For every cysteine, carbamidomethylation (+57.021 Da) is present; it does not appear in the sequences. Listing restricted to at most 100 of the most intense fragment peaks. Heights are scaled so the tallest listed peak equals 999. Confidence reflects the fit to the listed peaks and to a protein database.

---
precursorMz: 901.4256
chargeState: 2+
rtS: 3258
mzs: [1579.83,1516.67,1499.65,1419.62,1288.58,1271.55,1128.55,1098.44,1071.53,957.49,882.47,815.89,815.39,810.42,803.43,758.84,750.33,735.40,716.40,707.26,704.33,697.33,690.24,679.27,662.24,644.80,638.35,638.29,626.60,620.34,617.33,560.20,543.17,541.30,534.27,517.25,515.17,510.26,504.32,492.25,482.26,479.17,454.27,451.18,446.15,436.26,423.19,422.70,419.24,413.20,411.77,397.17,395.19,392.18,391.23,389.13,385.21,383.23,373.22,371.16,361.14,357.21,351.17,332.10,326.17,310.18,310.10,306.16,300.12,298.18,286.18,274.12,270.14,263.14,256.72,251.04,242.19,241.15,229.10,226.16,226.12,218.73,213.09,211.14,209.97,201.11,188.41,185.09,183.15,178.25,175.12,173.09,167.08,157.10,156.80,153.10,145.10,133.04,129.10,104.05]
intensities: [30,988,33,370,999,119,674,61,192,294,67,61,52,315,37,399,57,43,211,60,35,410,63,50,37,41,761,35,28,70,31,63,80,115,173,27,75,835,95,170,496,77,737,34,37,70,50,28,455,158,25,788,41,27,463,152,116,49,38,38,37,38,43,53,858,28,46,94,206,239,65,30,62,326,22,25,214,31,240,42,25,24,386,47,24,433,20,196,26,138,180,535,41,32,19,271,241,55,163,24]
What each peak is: {"175.12": "y1", "306.16": "y2", "419.24": "y3", "534.27": "y4", "697.33": "y5", "810.42": "y6", "957.49": "y7", "1071.53": "y8", "1128.55": "y9", "1288.58": "y10", "644.80": "y10 2+", "1419.62": "y11", "1516.67": "y12", "758.84": "y12 2+", "815.39": "y13 2+", "173.09": "b2", "286.18": "b3", "383.23": "b4", "517.25": "y4-NH3", "1271.55": "y10-NH3", "1499.65": "y12-NH3", "750.33": "y12-NH3 2+", "145.10": "a2", "332.10": "int(CGN)", "389.13": "int(PMC)", "392.18": "int(IYD)", "446.15": "int(PMCG)", "479.17": "int(CGNF)", "560.20": "int(PMCGN)", "707.26": "int(PMCGNF)", "104.05": "Imm-M", "133.04": "Imm-C(cam)", "815.89": "y13 2+ 13C"}
First choice: TALPMCGNFIYDLMR (confident, 99%)
Monoisotopic mass: 1800.8361 Da
Precursor error: +0.3 ppm
Intensity explained: 42%
Bond coverage: 13 of 14
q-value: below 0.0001
Precursor neutral mass: 1800.837 Da

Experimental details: Species sampled: Prevotella intermedia ATCC 25611 = DSM 20706. The sample: strain: ATCC 25611. Protein digestion was performed with trypsin. The peptides were measured on Orbitrap Fusion Lumos.